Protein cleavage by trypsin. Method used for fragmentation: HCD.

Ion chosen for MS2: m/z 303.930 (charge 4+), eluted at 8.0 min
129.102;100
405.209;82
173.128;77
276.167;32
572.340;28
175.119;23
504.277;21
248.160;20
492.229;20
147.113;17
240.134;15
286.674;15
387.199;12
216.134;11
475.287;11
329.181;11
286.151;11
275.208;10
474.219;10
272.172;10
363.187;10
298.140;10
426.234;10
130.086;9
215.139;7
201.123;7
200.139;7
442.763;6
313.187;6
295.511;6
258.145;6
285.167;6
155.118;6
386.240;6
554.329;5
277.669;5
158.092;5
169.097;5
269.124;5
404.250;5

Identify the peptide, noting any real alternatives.
  AKEPSKPAEKK (99%)

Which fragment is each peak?
y1-H2O	129.102
y1-NH3	130.086
y1	147.113
b2	200.139
y2	275.208
y5-H2O++	277.669
y5++	286.674
y8+++	295.511
int. PAE	298.140
int. PSK	313.187
b3	329.181
y3-H2O	386.240
y3	404.250
b4	426.234
y8++	442.763
y4	475.287
y5-H2O	554.329
y5	572.340

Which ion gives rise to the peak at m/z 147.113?
It is y1 at m/z 147.113: the last residue (K), charge 1+.